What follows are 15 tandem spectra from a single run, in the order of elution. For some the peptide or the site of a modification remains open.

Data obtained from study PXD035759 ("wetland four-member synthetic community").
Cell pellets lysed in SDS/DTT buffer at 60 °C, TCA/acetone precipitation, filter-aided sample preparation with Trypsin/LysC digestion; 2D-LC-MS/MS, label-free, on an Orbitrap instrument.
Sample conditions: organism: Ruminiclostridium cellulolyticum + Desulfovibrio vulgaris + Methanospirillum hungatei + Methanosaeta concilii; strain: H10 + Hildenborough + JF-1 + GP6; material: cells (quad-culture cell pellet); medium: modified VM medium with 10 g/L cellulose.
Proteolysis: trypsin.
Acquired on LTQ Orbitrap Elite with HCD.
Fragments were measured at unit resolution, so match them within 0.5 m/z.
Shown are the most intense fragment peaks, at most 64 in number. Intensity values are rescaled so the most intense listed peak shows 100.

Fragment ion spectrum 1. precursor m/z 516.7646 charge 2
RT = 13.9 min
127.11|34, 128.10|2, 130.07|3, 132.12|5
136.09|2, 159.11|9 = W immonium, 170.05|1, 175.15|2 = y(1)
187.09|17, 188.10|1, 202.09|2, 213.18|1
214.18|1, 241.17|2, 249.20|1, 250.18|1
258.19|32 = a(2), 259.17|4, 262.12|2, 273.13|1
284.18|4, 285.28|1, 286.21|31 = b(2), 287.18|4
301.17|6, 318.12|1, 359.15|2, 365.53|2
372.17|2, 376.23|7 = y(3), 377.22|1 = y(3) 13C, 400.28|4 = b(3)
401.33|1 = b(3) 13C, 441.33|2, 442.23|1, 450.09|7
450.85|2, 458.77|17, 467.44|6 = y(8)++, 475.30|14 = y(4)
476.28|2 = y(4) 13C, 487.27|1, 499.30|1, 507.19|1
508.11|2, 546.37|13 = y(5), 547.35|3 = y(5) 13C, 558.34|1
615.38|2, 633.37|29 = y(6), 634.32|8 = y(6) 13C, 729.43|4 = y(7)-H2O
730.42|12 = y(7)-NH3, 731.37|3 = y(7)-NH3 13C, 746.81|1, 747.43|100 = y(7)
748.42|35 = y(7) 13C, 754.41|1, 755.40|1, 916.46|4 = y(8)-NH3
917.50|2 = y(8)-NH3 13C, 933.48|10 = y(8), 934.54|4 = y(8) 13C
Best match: VWNSAVNSR, confident, 99%
Chemical formula: C44H69N15O14 | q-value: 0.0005 | From protein: Probable pectate lyase C (Ccel_2243, B8I4T1) | Residues: 259-267 | Residues the ladder does not order: N7-S8

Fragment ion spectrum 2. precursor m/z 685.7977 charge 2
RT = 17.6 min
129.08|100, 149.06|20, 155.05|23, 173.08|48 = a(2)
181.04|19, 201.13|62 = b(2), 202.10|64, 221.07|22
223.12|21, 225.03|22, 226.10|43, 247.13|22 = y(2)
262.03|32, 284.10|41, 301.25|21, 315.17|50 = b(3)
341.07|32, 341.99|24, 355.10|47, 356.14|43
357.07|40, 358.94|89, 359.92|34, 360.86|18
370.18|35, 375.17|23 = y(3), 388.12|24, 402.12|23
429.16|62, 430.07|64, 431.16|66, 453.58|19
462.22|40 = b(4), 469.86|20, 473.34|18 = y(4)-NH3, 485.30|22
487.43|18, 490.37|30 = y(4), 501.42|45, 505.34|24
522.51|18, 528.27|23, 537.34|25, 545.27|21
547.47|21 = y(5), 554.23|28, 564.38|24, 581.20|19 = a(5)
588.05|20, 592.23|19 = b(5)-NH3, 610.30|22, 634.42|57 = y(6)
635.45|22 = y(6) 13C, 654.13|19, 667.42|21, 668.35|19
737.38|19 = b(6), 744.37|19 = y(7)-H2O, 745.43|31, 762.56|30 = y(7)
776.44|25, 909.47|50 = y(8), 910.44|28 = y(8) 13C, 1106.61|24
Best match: AENM(ox)FQSGDKID, confident, 99%
Chemical formula: C56H87N15O23S | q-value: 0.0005 | From protein: Large ribosomal subunit protein uL3 (rplC, B8I7X9) | Residues: 99-110 | Residues the ladder does not order: A1-E2, I11-D12

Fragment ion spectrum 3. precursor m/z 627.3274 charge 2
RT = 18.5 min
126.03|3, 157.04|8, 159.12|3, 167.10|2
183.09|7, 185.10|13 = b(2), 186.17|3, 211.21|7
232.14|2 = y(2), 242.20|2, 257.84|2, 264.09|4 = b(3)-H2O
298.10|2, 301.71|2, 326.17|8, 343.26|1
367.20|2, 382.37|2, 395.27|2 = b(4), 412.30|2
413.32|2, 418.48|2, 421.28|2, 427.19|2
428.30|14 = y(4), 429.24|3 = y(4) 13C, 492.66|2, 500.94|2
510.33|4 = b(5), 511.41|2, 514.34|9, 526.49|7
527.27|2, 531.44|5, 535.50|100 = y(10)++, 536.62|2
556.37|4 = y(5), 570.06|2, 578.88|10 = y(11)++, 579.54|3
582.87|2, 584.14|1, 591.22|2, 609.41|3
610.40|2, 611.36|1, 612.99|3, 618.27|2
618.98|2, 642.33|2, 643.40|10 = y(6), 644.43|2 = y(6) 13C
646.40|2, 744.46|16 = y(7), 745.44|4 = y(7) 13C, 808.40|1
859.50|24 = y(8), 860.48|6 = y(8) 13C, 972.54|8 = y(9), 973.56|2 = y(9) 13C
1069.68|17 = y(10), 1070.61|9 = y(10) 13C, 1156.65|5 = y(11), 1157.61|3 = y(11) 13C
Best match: PSPLDTSQPVGR, confident, 99%
Chemical formula: C53H88N16O19 | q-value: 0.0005 | From protein: Endoglucanase F (celCCF, P37698) | Residues: 151-162 | Residues the ladder does not order: P9-V10, G11-R12

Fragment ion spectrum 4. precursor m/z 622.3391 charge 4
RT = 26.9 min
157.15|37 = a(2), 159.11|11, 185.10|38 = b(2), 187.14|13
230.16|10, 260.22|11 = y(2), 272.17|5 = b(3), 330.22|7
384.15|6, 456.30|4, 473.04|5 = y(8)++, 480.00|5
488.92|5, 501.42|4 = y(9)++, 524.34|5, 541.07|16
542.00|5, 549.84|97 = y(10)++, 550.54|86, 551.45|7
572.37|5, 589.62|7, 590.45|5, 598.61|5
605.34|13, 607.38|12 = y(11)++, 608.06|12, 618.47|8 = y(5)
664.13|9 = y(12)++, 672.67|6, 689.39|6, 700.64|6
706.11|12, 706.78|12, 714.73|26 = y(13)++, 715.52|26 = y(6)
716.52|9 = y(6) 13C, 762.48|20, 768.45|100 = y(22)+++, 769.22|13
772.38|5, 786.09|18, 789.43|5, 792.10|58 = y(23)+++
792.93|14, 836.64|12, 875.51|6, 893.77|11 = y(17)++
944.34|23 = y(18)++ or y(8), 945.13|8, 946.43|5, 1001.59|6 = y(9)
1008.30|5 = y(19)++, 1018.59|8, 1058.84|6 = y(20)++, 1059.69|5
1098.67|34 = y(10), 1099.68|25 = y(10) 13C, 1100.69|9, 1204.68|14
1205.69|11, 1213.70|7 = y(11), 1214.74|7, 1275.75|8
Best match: IASVTKTN(deam)GSVTIDPGTQPTKELK, likely, 65%

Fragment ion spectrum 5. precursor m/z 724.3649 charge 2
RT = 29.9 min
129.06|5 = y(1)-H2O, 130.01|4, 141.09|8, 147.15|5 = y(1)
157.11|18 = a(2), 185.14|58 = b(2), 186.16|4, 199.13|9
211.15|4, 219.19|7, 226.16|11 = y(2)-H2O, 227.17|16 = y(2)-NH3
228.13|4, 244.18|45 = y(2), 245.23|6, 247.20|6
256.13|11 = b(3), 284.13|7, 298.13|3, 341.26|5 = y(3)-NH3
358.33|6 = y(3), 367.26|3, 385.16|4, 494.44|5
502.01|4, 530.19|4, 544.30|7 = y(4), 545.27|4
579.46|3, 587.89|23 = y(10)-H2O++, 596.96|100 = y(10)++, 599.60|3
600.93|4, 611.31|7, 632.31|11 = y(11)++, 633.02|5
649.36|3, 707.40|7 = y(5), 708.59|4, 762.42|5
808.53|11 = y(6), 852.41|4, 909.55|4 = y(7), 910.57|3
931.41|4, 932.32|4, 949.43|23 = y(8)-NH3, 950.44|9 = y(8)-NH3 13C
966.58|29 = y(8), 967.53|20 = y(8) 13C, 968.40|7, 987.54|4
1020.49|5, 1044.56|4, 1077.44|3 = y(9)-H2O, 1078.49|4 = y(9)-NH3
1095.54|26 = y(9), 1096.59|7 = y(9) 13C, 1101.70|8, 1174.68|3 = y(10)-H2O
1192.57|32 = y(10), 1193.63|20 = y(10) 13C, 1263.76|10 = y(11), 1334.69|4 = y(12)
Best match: IAAPQ(deam)GTTYWNPK, probable, 85%
Chemical formula: C67H98N16O20 | From protein: Endoglucanase G (celCCG, P37700) | Residues: 603-615 | Residues the ladder does not order: none

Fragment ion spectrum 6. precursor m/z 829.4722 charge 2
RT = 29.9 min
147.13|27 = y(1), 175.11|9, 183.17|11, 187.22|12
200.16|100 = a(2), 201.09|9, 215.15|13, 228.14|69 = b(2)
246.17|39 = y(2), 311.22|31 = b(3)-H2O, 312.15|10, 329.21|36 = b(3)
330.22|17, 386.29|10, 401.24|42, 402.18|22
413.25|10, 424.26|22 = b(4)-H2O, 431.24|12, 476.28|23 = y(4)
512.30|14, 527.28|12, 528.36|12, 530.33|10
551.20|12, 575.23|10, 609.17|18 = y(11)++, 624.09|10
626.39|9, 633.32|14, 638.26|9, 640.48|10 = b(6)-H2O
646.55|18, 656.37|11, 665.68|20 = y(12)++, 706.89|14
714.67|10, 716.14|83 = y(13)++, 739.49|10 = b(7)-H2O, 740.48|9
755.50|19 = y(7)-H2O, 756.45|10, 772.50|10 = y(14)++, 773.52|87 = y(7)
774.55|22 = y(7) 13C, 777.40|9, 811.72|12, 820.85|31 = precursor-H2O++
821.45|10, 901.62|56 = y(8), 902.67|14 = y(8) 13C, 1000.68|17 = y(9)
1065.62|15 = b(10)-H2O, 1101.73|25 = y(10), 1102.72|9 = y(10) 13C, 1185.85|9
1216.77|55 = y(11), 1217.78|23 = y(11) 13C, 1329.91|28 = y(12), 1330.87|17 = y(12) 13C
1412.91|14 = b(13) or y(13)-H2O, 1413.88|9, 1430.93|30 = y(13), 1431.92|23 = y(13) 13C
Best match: NITLDTVKPTVTEVK, confident, 99%
Chemical formula: C73H128N18O25 | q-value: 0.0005 | From protein: SLH domain-containing protein (Ccel_3398, B8I1Q1) | Residues: 538-552 | Residues the ladder does not order: P9-V11, T12-E13

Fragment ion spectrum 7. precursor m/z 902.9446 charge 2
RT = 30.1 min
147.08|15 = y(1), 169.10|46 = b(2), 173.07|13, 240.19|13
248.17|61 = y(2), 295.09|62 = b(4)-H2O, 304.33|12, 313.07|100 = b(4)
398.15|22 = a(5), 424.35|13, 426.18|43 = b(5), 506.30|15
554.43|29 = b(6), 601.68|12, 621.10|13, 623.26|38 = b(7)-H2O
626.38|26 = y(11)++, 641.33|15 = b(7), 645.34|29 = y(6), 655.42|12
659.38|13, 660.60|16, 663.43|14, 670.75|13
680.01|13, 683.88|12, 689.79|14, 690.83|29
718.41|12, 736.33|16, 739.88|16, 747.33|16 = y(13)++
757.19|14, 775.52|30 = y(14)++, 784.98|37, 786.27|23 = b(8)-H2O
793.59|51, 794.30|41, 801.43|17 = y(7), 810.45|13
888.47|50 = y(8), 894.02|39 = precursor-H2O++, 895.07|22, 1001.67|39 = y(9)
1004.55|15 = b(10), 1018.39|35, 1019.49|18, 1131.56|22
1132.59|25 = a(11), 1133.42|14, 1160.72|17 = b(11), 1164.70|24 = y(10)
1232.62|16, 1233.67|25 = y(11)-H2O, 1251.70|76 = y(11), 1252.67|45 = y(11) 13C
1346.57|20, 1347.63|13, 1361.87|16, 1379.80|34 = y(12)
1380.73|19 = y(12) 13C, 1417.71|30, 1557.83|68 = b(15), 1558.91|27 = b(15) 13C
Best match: AD(-h2o)SGLQSYISRPNADTK, probable, 85%
Chemical formula: C76H121N23O28 | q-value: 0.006 | From protein: Uncharacterized protein (Ccel_3182, B8I0E6) | Residues: 31-47 | Residues the ladder does not order: A1-D2, P12-D15

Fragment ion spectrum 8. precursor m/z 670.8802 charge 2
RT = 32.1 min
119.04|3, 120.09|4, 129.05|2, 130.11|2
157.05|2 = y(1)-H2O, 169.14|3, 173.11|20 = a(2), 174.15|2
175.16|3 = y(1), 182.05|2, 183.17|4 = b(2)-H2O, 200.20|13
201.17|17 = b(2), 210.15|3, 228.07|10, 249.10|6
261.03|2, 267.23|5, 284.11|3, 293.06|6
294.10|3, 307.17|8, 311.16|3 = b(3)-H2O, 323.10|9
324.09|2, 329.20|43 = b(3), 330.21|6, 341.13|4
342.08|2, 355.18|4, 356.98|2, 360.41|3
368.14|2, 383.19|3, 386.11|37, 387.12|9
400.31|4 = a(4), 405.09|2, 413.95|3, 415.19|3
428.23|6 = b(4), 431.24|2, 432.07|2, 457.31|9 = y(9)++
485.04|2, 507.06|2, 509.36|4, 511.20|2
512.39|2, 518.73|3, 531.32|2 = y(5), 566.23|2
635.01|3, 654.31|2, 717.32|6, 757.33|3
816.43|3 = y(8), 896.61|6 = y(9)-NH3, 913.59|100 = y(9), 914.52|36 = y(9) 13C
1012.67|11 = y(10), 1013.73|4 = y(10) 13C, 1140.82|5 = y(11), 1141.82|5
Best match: TVQVPVGQ(deam)SLVGR, probable, 95%
Chemical formula: C58H101N17O19 | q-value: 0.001 | From protein: ATP synthase subunit alpha (atpA, B8I577) | Residues: 97-109 | Residues the ladder does not order: T1-V2, V6-Q8, S9-G12

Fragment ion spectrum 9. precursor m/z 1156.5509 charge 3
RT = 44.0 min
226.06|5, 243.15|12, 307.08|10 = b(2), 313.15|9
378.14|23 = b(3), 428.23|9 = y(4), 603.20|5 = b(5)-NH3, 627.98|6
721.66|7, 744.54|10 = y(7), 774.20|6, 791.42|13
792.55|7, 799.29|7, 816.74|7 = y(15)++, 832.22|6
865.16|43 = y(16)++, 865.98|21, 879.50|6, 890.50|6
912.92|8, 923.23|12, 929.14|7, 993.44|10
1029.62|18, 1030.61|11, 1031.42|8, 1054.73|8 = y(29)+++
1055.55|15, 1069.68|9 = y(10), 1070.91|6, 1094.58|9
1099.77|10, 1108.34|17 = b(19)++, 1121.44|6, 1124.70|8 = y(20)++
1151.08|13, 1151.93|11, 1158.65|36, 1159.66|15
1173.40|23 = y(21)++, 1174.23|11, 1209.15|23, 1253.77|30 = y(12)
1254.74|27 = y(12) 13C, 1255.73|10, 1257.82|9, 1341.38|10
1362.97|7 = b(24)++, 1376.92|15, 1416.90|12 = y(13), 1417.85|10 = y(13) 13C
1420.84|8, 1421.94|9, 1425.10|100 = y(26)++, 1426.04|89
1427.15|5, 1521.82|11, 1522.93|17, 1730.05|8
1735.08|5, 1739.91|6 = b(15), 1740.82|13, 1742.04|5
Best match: (fo)-YDANKPATYAPEFQDPSKYPSPLDTSQPVGR, unlikely, 35%

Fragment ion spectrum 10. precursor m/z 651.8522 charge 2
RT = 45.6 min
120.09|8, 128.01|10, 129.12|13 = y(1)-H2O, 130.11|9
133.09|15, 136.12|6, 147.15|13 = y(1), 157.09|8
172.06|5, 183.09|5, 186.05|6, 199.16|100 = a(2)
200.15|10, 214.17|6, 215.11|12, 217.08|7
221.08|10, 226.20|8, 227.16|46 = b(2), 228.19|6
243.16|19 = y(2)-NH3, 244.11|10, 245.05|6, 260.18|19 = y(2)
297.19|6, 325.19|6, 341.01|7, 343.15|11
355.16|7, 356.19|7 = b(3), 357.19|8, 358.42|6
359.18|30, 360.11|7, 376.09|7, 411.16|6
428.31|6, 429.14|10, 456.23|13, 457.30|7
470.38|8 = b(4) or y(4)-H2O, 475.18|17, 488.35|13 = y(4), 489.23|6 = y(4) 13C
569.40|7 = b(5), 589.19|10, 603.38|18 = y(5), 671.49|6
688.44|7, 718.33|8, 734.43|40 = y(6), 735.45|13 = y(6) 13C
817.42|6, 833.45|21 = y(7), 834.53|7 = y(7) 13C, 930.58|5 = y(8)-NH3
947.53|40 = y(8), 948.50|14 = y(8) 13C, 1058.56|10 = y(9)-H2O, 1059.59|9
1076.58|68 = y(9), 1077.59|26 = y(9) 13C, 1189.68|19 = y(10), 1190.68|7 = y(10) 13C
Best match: ILQ(deam)NVMDEVIK, likely, 65% or ILQN(deam)VMDEVIK, unlikely, 30%
The doubt is over which residue is modified.
From protein: Glutamate dehydrogenase (Ccel_2430, B8I5M4) | Residues: 3-13

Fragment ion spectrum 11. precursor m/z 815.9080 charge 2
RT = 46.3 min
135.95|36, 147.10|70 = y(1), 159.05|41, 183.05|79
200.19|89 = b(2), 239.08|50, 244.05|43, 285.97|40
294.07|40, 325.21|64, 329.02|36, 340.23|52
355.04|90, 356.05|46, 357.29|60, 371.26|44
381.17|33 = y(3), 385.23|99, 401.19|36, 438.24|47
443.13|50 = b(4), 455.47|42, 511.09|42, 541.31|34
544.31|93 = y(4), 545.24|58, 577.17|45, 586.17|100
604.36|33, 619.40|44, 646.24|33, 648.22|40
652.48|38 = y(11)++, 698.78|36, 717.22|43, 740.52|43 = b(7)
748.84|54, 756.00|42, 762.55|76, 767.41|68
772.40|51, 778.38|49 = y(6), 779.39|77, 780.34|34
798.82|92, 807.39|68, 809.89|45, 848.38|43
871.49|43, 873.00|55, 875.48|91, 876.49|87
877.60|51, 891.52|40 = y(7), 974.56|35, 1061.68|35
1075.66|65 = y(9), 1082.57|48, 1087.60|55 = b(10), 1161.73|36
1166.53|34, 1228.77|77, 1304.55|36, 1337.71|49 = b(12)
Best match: AQQDIALLPDYSFK plus a sodium ion in place of a proton (+21.982 Da), site not determined, probable, 90%
From protein: Cobalamin (Vitamin B12) biosynthesis CbiM protein (Ccel_1182, B8I039) | Residues: 276-289

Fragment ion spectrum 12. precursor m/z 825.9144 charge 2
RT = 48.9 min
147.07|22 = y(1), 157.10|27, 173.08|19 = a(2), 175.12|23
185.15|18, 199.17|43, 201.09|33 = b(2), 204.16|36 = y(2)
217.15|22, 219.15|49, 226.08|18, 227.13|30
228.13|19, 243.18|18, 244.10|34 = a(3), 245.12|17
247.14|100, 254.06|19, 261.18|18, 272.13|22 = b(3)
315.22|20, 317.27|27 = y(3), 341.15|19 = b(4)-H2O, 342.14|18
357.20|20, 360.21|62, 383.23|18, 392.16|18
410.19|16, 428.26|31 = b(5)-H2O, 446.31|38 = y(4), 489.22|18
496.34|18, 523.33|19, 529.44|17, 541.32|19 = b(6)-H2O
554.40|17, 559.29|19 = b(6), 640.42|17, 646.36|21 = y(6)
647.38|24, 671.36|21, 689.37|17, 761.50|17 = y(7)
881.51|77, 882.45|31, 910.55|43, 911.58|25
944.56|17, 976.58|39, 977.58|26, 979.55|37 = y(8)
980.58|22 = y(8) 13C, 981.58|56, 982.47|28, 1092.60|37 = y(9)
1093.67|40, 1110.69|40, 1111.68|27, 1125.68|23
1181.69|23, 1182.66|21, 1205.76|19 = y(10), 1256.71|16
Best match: EAASSLIW(diox)DSIEIGK, probable, 90%
Chemical formula: C72H115N17O27 | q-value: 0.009 | From protein: 4-hydroxy-3-methylbut-2-enyl diphosphate reductase (ispH, B8I2T6) | Residues: 463-477 | Residues the ladder does not order: E1-A2, S10-I11

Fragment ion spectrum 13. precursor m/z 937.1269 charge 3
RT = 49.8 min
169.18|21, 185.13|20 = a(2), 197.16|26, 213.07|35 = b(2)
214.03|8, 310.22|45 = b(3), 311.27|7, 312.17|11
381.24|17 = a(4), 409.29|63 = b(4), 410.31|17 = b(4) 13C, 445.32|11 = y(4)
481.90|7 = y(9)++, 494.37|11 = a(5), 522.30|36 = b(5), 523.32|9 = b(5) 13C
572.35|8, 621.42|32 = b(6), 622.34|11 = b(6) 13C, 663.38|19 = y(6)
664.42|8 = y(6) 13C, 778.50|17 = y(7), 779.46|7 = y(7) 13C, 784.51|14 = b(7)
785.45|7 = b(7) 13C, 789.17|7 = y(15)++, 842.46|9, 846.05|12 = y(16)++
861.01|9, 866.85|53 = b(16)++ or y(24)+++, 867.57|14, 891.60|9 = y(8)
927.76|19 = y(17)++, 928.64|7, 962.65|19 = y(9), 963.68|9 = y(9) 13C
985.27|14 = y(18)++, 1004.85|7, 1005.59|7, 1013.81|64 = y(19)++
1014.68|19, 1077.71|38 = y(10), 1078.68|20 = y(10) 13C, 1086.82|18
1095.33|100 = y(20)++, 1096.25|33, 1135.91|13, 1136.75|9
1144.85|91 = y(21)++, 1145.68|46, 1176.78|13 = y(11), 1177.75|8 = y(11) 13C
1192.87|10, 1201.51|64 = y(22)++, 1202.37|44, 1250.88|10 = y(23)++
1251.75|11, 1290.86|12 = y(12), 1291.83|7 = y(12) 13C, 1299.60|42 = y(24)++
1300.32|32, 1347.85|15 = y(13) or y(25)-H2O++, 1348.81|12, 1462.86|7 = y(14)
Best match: PDPVIVYGDYNNDGNVDALDFAGLKK, confident, 99%
Chemical formula: C126H189N31O42 | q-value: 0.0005 | From protein: Endoglucanase A (celCCA, P17901) | Residues: 407-432 | Residues the ladder does not order: P1-D2, D13-G14, F21-A22, G23-K26

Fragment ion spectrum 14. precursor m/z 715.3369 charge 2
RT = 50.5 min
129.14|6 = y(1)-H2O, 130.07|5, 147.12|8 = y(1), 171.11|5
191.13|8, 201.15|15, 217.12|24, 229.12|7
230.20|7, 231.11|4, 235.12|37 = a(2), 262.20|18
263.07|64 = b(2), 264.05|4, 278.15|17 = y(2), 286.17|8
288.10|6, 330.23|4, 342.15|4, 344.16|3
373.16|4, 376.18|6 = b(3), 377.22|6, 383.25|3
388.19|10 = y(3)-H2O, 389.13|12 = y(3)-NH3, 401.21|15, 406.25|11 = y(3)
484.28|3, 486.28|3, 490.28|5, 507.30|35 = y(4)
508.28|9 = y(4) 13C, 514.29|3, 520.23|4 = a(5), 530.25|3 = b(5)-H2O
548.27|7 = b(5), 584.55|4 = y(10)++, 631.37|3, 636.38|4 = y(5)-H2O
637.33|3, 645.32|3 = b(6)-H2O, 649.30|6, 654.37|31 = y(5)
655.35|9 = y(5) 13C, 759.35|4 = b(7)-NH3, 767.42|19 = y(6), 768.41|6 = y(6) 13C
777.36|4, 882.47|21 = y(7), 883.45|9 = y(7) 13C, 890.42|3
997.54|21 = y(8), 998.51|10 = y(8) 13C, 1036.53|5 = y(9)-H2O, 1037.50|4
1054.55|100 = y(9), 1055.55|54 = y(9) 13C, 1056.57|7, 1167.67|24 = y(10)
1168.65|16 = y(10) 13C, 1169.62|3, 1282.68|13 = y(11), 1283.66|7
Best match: FN(deam)IGDDLFTQMK, confident, 98%
Chemical formula: C64H96N14O21S | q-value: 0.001 | From protein: Glucanase (Ccel_0732, B8I7V4) | Residues: 305-316 | Residues the ladder does not order: none

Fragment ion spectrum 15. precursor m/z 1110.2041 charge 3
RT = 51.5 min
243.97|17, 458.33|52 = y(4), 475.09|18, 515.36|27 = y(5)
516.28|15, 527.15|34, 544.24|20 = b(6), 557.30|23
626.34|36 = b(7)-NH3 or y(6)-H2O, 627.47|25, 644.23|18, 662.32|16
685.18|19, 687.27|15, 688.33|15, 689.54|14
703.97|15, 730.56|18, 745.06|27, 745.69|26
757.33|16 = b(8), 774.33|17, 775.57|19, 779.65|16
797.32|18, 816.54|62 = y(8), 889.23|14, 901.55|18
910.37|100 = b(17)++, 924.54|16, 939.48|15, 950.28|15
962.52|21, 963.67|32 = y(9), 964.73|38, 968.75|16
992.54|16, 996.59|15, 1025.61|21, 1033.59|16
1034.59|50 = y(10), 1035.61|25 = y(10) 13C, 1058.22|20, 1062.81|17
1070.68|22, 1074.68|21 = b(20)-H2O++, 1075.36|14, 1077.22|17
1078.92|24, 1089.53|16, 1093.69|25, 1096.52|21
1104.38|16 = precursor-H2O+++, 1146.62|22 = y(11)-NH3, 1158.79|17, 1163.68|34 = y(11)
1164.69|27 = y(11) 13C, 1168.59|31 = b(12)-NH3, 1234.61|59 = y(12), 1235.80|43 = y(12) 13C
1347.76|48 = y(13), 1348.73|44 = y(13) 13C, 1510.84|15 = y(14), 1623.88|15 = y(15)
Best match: SAEANAVNNNSLNYENLYIAEAFATQ(deam)GPTLK, probable, 85%
Chemical formula: C145H222N38O52 | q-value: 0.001 | From protein: Large ribosomal subunit protein uL22 (rplV, B8I7Y4) | Residues: 100-130 | Residues the ladder does not order: S1-A6, V7-N8, N9-N16, A24-Q26, P28-K31